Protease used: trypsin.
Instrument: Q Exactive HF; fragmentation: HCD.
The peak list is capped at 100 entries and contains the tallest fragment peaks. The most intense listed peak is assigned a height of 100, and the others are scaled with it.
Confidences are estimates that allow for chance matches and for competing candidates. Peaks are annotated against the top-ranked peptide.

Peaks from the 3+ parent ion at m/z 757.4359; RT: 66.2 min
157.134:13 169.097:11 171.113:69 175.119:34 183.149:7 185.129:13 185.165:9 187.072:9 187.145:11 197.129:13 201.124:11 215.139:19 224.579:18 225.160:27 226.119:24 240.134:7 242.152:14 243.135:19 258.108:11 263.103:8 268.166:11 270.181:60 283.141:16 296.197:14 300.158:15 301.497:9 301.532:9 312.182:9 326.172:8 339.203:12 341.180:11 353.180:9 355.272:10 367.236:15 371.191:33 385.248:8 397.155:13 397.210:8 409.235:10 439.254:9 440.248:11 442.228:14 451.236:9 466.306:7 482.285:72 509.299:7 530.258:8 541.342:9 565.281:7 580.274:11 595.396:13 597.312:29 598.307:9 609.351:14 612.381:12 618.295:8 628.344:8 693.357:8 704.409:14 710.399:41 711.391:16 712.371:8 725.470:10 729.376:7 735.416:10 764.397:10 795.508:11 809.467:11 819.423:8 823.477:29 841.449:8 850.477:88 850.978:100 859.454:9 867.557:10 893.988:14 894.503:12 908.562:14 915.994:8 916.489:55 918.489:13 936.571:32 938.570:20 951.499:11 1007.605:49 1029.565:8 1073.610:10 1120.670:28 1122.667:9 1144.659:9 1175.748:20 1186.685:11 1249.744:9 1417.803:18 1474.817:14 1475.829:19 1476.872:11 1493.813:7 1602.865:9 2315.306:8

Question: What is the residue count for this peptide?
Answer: It contains 23 residues.

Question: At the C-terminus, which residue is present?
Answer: The residue is arginine (R).

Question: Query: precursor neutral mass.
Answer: The calculation (m/z − 1.00728) × 3 returns 2269.286 Da.

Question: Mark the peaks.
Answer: 175.119 = y(1), 312.182 = y(2), 482.285 = y(4), 597.312 = y(5), 710.399 = y(6), 823.477 = y(7), 936.571 = y(8), 1007.605 = y(9), 1120.670 = y(10), 1249.744 = y(11), 1417.803 = y(13), 1474.817 = y(14), 1602.865 = y(16), 850.477 = y(17)^2, 893.988 = y(18)^2, 171.113 = b(2), 270.181 = b(3), 580.274 = y(5)-NH3, 693.357 = y(6)-NH3, 466.306 = b(5)-H2O, 226.119 = int(PGA), 283.141 = int(PGAG), 385.248 = int(AVLT), 850.978 = y(17)^2 isotope, 1475.829 = y(14) isotope

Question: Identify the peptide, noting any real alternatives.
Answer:
1. VAVLTSPGAGPAELALLLDGIHR (prob. 0.99)

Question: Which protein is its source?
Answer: Precorrin-6y C5,15-methyltransferase (Decarboxylating) subunit CbiE (cbiE, A0ABY6I2C7), residues 139 to 161.

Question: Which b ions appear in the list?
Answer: b2 and b3.

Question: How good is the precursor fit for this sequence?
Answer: The mass error is +2.8 ppm, as the calculated m/z is 757.4337.